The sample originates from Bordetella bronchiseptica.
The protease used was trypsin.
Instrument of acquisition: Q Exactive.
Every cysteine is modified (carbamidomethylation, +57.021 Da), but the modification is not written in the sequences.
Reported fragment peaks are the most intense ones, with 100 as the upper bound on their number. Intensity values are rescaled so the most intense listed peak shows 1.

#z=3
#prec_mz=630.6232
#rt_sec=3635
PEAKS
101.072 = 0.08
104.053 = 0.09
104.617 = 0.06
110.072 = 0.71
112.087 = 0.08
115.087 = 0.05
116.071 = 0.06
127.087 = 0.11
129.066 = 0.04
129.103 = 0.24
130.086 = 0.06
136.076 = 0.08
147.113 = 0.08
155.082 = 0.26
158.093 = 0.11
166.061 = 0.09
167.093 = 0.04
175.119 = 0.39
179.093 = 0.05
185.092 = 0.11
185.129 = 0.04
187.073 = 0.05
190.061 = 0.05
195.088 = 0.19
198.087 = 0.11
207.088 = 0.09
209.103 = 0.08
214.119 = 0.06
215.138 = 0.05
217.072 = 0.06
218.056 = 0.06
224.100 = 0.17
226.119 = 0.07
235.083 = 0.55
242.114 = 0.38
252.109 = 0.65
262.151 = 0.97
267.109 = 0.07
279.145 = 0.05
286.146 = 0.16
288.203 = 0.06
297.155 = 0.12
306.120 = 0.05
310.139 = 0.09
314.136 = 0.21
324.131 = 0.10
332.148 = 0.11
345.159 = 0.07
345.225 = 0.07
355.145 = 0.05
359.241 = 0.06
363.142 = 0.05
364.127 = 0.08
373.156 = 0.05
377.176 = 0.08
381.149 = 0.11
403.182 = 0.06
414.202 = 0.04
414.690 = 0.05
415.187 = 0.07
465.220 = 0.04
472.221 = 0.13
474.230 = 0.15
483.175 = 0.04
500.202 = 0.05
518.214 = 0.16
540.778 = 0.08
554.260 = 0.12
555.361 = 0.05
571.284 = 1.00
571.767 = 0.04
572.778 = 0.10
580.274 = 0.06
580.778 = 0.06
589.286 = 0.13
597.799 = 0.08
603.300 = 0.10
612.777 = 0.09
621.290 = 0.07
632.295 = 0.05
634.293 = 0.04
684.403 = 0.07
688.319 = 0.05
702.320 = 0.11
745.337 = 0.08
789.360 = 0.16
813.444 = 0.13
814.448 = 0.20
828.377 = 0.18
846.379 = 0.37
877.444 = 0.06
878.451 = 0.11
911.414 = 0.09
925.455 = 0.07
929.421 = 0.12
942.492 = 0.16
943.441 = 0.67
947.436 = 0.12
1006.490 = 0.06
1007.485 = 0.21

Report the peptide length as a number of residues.
The peptide is 19 residues long.

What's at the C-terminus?
Arginine, symbol R.

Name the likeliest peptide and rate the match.
1. GHHADIGGTTPGSMPPDSR: high, 99%

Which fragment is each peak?
175.119 -> y1, 262.151 -> y2, 377.176 -> y3, 474.230 -> y4, 571.284 -> y5, 286.146 -> y5(2+), 702.320 -> y6, 789.360 -> y7, 943.441 -> y9, 472.221 -> y9(2+), 195.088 -> b2, 332.148 -> b3, 403.182 -> b4, 518.214 -> b5, 688.319 -> b7, 745.337 -> b8, 846.379 -> b9, 947.436 -> b10, 158.093 -> y1-NH3, 554.260 -> y5-NH3, 415.187 -> y8-NH3(2+), 621.290 -> y13-H2O(2+), 314.136 -> b3-H2O, 500.202 -> b5-H2O, 828.377 -> b9-H2O, 414.690 -> b9-H2O(2+), 929.421 -> b10-H2O, 465.220 -> b10-H2O(2+), 167.093 -> a2, 127.087 -> internal PG-CO, 155.082 -> internal PG, 187.073 -> internal AD, 209.103 -> internal HA, 242.114 -> internal PGS, 310.139 -> internal PPD, 324.131 -> internal HAD, 373.156 -> internal PGSM, 104.053 -> immonium M, 110.072 -> immonium H, 112.087 -> immonium R-NH3